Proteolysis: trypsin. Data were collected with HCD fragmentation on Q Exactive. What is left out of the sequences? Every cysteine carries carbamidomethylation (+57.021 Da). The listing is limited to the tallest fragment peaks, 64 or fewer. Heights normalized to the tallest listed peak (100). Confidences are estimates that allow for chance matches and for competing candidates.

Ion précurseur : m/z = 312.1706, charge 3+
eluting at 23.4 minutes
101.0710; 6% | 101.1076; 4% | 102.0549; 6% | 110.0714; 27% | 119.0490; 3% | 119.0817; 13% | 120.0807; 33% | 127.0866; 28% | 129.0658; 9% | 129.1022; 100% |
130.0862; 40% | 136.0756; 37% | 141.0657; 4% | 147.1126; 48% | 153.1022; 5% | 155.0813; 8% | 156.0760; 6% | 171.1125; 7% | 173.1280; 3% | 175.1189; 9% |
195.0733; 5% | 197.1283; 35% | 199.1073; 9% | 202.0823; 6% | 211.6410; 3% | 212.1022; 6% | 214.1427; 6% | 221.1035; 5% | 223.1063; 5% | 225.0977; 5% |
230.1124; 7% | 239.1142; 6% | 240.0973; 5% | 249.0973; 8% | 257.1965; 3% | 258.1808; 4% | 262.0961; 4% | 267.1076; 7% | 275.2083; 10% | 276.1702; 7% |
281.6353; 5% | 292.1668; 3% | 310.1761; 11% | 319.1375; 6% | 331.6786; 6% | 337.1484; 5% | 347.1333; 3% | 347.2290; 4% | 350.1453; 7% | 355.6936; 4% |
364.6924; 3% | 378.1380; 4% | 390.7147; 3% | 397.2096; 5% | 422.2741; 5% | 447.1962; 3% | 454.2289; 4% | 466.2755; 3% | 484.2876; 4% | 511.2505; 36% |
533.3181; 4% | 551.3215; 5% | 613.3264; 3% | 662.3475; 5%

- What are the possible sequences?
  GPTQEFKK
Chance of being right: 99%
Could also be: nothing close

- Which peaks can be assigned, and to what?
  101.07  Q immonium
101.11  K immonium
102.05  E immonium
120.08  F immonium
127.09  a2
129.10  y1-H2O
130.09  y1-NH3
147.11  y1
155.08  b2
211.64  y3(2+)
257.20  y2-H2O
258.18  y2-NH3
275.21  y2
331.68  y5-NH3(2+)
390.71  y6(2+)
422.27  y3
551.32  y4
662.35  y5-NH3

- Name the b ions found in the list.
  b2.

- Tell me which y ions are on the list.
  y1, y2, y3, y4 and y6.

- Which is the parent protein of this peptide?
  Alpha-2-macroglobulin (A2M, P01023, Homo sapiens), residues 109 to 116; it is shared, with other genes numbering 1.

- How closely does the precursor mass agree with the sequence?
  Compared with the calculated m/z (312.1713), the error amounts to -2.1 ppm.